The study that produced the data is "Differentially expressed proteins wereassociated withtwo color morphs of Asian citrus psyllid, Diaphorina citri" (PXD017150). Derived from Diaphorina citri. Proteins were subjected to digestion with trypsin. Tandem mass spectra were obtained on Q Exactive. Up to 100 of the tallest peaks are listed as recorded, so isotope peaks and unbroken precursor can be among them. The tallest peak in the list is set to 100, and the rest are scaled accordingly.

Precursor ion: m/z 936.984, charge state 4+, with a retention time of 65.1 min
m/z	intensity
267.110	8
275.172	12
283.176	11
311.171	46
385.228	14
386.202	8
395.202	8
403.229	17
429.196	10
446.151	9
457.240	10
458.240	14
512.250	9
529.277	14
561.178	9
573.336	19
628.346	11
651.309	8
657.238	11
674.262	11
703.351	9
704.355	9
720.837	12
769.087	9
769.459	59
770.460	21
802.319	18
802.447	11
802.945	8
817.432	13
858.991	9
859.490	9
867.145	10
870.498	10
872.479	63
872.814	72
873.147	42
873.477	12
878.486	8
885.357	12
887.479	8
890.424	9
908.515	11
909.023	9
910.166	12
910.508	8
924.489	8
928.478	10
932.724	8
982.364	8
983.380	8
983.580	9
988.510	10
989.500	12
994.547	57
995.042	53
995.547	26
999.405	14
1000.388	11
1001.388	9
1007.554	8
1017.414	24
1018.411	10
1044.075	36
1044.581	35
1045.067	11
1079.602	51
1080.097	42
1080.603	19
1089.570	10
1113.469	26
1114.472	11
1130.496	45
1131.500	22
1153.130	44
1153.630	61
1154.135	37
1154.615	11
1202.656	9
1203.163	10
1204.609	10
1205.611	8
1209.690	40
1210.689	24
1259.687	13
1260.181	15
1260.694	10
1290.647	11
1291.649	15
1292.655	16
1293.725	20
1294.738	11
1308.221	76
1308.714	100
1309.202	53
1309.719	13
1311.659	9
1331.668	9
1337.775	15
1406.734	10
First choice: IDSDNEQTNIPNVFAVGDVLHEKPELTPVAVQAGK
How sure: 0.99
Calculated monoisotopic mass: 3743.9006 Da
Share of listed intensity explained: 79%
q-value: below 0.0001
Precursor neutral mass: 3743.907 Da
Stretches of unproven order: I1-E6, T8-N9, G17-D18, H21-E22, P24-E25, P28-V29, A30-V31, A33-K35
Ions assigned: 275.172 y3 +AGK; 403.229 y4 +Q; 573.336 y6 +AV; 769.459 y8 +PV; 385.228 y8++; 870.498 y9 +T; 983.580 y10 +L; 1209.690 y12 +PE; 1337.775 y13 +K; 802.447 y15++ +HE; 858.991 y16++ +L; 908.515 y17++ +V; 994.547 y19++ +GD; 1044.075 y20++ +V; 1079.602 y21++ +A; 1153.130 y22++ +F; 769.087 y22+++; 1202.656 y23++ +V; 1259.687 y24++ +N; 1308.221 y25++ +P; 872.479 y25+++; 910.166 y26+++ +I; 674.262 b6; 802.319 b7 +Q; 1017.414 b9 +TN; 1130.496 b10 +I; 386.202 y4-NH3; 657.238 b6-NH3; 885.357 b8-H2O; 999.405 b9-H2O; 1000.388 b9-NH3; 1113.469 b10-NH3; 932.724 p-NH3++++; 267.110 int HE; 311.171 int PNV; 395.202 int HEK; 446.151 int SDNE; 457.240 int QTNI; 458.240 int PNVF; 529.277 int PNVFA; 628.346 int PNVFAV; 770.460 y8 13C; 802.945 y15++ 13C; 859.490 y16++ 13C; 872.814 y25+++ 13C; 873.147 y25+++ 13C2; 873.477 y25+++ 13C3; 909.023 y17++ 13C; 910.508 y26+++ 13C; 995.042 y19++ 13C; 995.547 y19++ 13C2; 1001.388 b9-NH3 13C; 1018.411 b9 13C; 1044.581 y20++ 13C; 1080.097 y21++ 13C; 1080.603 y21++ 13C2; 1114.472 b10-NH3 13C; 1131.500 b10 13C; 1153.630 y22++ 13C; 1154.135 y22++ 13C2; 1203.163 y23++ 13C; 1210.689 y12 13C; 1260.181 y24++ 13C; 1260.694 y24++ 13C2; 1308.714 y25++ 13C
Probably co-isolated: AVC(+45.99)M(+15.99)LSNTTAIAEAWAR, 2+, precursor 935.44. Ions: 703.351 y6; 887.479 y8; 1089.570 y10; 1290.647 y12